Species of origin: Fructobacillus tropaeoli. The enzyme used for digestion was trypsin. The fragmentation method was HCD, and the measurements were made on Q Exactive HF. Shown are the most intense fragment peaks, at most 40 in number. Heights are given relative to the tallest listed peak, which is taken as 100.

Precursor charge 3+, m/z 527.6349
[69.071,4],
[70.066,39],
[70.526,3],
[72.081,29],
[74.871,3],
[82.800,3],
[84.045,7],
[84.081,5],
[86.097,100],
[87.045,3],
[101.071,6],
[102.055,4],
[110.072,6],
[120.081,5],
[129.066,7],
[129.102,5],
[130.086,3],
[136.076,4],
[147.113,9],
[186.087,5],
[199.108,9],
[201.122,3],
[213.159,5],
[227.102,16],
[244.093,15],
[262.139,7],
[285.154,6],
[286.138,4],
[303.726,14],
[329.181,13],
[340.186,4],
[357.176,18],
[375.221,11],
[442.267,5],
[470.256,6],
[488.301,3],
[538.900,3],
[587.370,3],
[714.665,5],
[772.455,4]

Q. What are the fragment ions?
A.
mz,ion
147.113,y1 +K
262.139,y2 +D
375.221,y3 +L
488.301,y4 +I
587.370,y5 +V
772.455,y7 +GQ
129.066,b2 +AG
244.093,b3 +D
357.176,b4 +I
470.256,b5 +I
129.102,y1-H2O
130.086,y1-NH3
101.071,a2
329.181,a4
442.267,a5
186.087,GQ internal
199.108,PE-CO internal
213.159,VI internal
227.102,PE internal
285.154,GQV internal
286.138,GDI internal
340.186,IPE internal
70.066,immonium P
72.081,immonium V
84.045,immonium E-H2O
84.081,immonium K-NH3
86.097,immonium L/I
102.055,immonium E

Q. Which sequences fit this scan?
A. AGDIIPEIGQVILDK
Match probability: 0.99

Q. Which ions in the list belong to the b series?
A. b2, b3, b4 and b5.

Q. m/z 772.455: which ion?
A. For m/z 772.455, the assignment is y7: the last 7 residues (GQVILDK), charge 1+.

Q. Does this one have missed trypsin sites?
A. Zero missed sites.

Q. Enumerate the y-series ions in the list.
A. y1, y2, y3, y4, y5 and y7.